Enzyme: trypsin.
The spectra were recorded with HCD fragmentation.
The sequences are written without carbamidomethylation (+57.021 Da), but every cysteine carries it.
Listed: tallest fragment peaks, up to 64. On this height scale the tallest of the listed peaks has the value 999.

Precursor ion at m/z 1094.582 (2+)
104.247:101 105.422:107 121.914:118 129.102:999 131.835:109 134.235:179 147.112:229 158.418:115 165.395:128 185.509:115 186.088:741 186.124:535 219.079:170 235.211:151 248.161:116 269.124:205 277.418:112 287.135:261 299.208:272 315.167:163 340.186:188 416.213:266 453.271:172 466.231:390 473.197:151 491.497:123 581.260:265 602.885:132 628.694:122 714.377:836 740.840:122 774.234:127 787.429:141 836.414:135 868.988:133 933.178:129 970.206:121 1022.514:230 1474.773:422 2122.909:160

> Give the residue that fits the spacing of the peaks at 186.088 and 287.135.
For a gap of 101.047, the match is threonine (T), with residue mass 101.048.

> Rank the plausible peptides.
GQTEGKIPELLSVGVVDSMTK - almost certain

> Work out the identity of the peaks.
129.102 y1-H2O, 147.112 y1, 186.088 b2, 186.124 int(GK), 219.079 int(SM), 248.161 y2, 269.124 b3-H2O, 287.135 b3, 299.208 int(GKI), 315.167 int(EGK), 340.186 int(IPE), 416.213 int(TEGK), 453.271 int(IPEL), 466.231 y4, 473.197 b5, 581.260 y5, 714.377 b7, 836.414 y8, 1022.514 y10, 1474.773 y14

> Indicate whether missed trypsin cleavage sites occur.
Missed cleavages: 1; C-terminal to K6.

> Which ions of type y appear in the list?
y1, y2, y4, y5, y8, y10 and y14.

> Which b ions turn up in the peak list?
b2, b3, b5 and b7.

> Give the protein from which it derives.
Leukocyte elastase inhibitor A (Serpinb1a, Q9D154), residues 138 to 158.